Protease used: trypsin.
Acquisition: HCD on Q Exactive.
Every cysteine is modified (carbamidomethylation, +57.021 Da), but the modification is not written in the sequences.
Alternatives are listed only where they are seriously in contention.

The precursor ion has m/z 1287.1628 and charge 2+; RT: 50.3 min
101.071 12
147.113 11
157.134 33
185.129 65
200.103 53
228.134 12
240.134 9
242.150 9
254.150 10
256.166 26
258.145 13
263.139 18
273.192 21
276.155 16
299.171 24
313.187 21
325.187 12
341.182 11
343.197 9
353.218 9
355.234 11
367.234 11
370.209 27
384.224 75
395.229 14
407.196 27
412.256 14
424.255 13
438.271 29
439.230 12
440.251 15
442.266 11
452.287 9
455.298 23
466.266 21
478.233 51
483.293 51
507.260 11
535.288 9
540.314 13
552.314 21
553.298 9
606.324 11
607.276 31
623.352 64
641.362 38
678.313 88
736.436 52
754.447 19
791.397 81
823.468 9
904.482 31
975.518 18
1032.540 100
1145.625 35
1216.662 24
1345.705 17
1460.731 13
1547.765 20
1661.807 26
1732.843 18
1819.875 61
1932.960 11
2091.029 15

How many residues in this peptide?
Peptide length = 26 residues.

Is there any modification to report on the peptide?
Modifications to report: none.

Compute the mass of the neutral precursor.
That works out to 2572.311 Da: (m/z − 1.00728) × 2.

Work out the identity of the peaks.
1032.540: y10
678.313: y6
791.397: y7
384.224: b4
185.129: b2
623.352: b7-H2O
1819.875: y18
200.103: internal-AQ
736.436: b8-H2O
483.293: b5
478.233: y4
641.362: b7
1145.625: y11
157.134: a2
607.276: y5
904.482: y8
407.196: y3
1661.807: y16
256.166: b3
299.171: internal-AQV
1216.662: y12
455.298: a5
313.187: internal-IAQ
466.266: b5-NH3
1547.765: y15
754.447: b8
975.518: y9
1732.843: y17
1345.705: y13
276.155: y2
2091.029: y21
412.256: internal-IAQV
258.145: y2-H2O
540.314: b6
1460.731: y14
228.134: internal-QV
101.071: imm. Q
147.113: y1
1932.960: y19
355.234: internal-IGAI
242.150: internal-AIG
823.468: b9-H2O

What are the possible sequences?
* AIAQVGTISANSDEAIGAIIAEAMEK (0.99)

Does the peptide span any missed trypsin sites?
No missed cleavages.

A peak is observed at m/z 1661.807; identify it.
The annotation at m/z 1661.807 is y16, which stands for the last 16 residues (NSDEAIGAIIAEAMEK), charge 1+.